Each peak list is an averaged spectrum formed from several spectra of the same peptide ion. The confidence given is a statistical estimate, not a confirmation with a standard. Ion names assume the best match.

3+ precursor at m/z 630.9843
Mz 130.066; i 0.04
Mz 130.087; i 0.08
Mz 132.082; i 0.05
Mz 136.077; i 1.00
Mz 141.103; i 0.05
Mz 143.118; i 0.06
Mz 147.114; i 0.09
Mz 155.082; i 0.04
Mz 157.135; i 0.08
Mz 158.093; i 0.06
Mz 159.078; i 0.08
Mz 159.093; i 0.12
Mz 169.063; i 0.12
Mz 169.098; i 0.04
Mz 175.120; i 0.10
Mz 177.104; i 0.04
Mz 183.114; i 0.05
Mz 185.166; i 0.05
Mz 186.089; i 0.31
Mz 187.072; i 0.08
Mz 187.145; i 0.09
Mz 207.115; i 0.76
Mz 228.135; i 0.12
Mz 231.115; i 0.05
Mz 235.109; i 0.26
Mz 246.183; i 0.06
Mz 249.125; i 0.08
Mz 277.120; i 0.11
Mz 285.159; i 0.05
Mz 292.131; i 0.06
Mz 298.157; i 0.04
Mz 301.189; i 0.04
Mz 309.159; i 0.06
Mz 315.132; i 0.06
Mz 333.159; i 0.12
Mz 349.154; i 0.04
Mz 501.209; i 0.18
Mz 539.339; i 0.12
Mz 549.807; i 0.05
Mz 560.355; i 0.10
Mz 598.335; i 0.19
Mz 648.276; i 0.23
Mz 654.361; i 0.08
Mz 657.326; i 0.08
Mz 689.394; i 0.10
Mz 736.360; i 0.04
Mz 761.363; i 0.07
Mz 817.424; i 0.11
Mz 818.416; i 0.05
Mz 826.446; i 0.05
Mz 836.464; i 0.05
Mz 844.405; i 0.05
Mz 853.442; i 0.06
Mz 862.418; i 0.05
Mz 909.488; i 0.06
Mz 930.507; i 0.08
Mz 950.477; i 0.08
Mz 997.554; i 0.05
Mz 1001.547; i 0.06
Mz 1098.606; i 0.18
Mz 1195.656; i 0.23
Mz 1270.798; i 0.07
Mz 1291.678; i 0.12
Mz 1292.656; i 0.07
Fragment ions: y1 +K (147.11), y2 +V (246.18), y4 +H(+57.02)V (539.34), y5 +D (654.36), y6 +Y (817.42), y7 +L (930.51), y8 +A (1001.55), y9 +P (1098.61), y9^2 (549.81), y10 +P (1195.66), y10^2 (598.34), b2 +AY (235.11), b3 +G (292.13), y1-NH3 (130.09), a2 (207.12), int(PA-CO) (141.10), int(GQ-CO) (158.09), int(PA) (169.10), int(GQ) (186.09), int(FE-CO) (249.13), int(FE) (277.12), int(GQF) (333.16), int(YGQ) (349.15), int(PPALYD) (657.33), Imm-Y (136.08), y6 iso1 (818.42)
Sequences that fit:
1. AYGQFEPPALYDH(+57.02)VVK: 98%
PTMs: carbamidomethylation on H13 | Elemental formula: C89H127N21O25 | Explained intensity: 60% | Cleavages seen: 11 of 15 | Order not shown by the fragments: A1-Y2, Q4-E6, H13-V14

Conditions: The sample was prepared from Escherichia coli. Acquired with HCD fragmentation.